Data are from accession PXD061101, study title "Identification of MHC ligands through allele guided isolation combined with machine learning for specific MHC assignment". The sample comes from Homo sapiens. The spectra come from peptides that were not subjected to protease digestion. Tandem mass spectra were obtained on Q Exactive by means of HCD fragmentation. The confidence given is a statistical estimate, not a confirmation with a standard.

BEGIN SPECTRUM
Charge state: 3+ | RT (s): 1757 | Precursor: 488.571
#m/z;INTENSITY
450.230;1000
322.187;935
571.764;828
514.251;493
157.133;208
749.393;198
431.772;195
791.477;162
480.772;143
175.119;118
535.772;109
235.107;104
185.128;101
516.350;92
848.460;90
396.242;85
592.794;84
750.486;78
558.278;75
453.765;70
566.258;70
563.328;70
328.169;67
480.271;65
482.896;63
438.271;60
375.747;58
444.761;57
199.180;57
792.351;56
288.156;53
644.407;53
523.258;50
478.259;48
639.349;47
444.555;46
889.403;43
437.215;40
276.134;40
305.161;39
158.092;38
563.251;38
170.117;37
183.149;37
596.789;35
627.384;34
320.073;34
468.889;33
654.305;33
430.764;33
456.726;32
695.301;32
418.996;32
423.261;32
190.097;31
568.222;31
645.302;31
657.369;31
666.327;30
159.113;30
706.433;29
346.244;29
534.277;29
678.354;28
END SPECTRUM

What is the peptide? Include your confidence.
DFRRPPEEDFR
Match confidence: 99%

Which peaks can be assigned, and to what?
450.230 = y10^3, 322.187 = y2, 571.764 = b9^2, 514.251 = b8^2, 175.119 = y1, 235.107 = a2, 592.794 = y9-17^2, 558.278 = b4-17, 566.258 = y4, 328.169 = b5-17^2, 482.896 = prec-17^3, 792.351 = y6, 288.156 = b4^2, 523.258 = y8^2, 889.403 = y7, 437.215 = y3, 305.161 = y2-17, 158.092 = y1-17, 563.251 = b9-17^2, 695.301 = y5, 568.222 = internal PPEED, 645.302 = b10^2, 666.327 = y10-17^2
Probable second peptide in the scan: ALFQGIAKK [z=2] - 185.128 = b2, 346.244 = y3, 516.350 = y5, 644.407 = y6, 791.477 = y7